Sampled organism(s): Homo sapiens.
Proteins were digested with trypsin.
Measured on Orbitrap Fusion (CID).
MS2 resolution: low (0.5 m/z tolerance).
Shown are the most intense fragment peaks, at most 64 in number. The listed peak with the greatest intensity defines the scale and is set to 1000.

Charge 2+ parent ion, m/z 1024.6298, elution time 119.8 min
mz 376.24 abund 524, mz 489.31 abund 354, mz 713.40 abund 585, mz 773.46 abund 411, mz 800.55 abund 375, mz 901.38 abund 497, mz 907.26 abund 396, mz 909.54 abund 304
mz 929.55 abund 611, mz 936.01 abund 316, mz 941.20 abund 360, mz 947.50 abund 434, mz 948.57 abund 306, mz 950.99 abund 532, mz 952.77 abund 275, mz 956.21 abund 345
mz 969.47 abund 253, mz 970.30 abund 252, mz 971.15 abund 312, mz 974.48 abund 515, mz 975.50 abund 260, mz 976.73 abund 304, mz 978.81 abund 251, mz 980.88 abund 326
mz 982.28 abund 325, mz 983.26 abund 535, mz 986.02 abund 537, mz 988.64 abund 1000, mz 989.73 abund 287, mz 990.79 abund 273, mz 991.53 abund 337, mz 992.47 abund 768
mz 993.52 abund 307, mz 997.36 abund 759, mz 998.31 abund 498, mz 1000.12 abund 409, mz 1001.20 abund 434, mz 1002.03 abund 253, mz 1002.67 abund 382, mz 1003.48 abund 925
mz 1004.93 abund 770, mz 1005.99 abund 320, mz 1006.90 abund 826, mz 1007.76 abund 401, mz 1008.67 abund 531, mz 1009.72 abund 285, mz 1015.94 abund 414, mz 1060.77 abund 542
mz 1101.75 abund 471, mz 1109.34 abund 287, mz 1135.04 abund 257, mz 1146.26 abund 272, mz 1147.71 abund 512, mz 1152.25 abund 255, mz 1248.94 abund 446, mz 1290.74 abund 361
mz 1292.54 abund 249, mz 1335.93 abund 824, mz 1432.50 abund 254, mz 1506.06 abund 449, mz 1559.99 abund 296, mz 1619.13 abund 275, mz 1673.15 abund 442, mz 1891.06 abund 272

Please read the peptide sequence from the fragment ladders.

The precursor sits at m/z 1024.6298 with charge 2+, so the neutral mass is 2047.245 Da.

With water plus a proton (19.018) as the starting point, the y ladder from the C-terminus reads:
y1 376.24: +357.22 = K(+229.16)
y2 489.31: +113.07 = L/I
y? 773.46: +284.15 = possibly F + H, or H + M(+15.99), or Q + R (order not shown)
y? 901.38: +127.92 = Q
y? 988.64: +87.26 = S
y? 1101.75: +113.11 = L/I
y? 1248.94: +147.19 = F
y? 1335.93: +86.99 = S
y? 1506.06: +170.13 = possibly A + V, or G + L/I (order not shown)
y? 1619.13: +113.07 = L/I
Difference between MH+ and the last y ion: 429.12 = possibly A + E, or L/I + S, or T + V, after taking off the terminal +229.16 (order not shown)

b series, N-terminal residue first, counted from a proton (1.007):
b? 713.40: +712.39 = an unassigned stretch
b? 800.55: +87.15 = S
b? 947.50: +146.95 = F
b? 1060.77: +113.27 = L/I
b? 1147.71: +86.94 = S
b? 1559.99: +412.28 = an unassigned stretch
b? 1673.15: +113.16 = L/I
From the last b ion to the whole peptide (MH+ - H2O): 357.09 = K(+229.16)

These steps get as far as [429.12]L[170.13]SFLSQ[284.15]LK(tmt), leaving the gaps open. L is written for L/I.

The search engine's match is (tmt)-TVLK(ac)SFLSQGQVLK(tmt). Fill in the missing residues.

429.12 Da is (tmt)-TV, whose residues add up to 429.279.
170.13 Da is K(ac), whose residues add up to 170.106.
284.15 Da is GQV, whose residues add up to 284.148.
Calculated mass 2047.245 Da; observed 2047.245 Da.

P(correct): 0.99
Fragment ions: y1 = 376.24; y2 = 489.31; b4 = 713.40; y5 = 773.46; b5 = 800.55; y6 = 901.38; b6-H2O = 929.55; b6 = 947.50; b6 isotope = 948.57; y7 = 988.64; y7 isotope = 989.73; parent-H2O^2 = 1015.94; b7 = 1060.77; y8 = 1101.75; b8 = 1147.71; y9 = 1248.94; y10 = 1335.93; y11 = 1506.06; b12 = 1559.99; y12 = 1619.13; b13 = 1673.15